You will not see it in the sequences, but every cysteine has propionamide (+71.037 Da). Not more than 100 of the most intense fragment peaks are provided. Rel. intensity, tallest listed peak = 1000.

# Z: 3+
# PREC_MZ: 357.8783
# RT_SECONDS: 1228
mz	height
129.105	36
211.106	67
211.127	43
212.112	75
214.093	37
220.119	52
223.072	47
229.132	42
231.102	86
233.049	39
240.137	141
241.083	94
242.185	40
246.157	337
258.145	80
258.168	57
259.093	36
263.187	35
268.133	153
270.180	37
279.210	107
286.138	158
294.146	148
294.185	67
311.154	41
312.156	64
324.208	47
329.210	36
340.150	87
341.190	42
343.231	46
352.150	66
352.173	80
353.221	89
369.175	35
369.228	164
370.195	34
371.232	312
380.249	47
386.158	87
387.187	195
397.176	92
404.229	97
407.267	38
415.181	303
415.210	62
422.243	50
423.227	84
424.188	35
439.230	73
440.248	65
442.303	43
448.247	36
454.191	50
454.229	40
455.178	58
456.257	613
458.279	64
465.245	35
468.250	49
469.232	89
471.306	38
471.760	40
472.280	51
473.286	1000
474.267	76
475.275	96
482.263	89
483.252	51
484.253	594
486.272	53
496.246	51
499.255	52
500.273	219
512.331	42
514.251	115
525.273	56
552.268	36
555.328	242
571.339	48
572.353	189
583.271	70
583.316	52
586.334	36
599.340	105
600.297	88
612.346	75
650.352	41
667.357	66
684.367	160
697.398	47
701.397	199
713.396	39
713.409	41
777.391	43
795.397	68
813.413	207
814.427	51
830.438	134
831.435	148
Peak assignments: [(246.16, "y2 +AR"), (473.29, "y4 +NI"), (572.35, "y5 +V"), (701.40, "y6 +E"), (830.44, "y7 +E"), (242.19, "b2 +LK"), (371.23, "b3 +E"), (500.27, "b4 +E"), (599.34, "b5 +V"), (229.13, "y2-17"), (456.26, "y4-17"), (555.33, "y5-17"), (684.37, "y6-17"), (813.41, "y7-17"), (353.22, "b3-18"), (482.26, "b4-18"), (483.25, "b4-17"), (440.25, "b8-18^2"), (343.23, "a3"), (472.28, "a4"), (240.14, "internal KE-18"), (241.08, "internal EE-18"), (258.15, "internal KE"), (259.09, "internal EE"), (387.19, "internal KEE")]
Proposed sequence: LKEEVNIAR - high
Molecular formula: C46H82N14O15; Matched intensity: 46%; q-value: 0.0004; Observed mass: 1070.613 Da; Specificity: one end was not made by the enzyme; Order not shown by the fragments: L1-K2, N6-I7, A8-R9

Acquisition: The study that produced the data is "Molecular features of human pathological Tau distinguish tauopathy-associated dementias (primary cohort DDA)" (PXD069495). Species sampled: Homo sapiens. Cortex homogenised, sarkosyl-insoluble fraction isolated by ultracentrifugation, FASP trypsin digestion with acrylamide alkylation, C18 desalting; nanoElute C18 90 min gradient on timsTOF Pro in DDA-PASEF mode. Conditions of this sample: material: cerebral cortex; clinical group: Alzheimer disease; extract: sarkosyl-insoluble fraction. Protease used: trypsin. The instrument used was timsTOF Pro.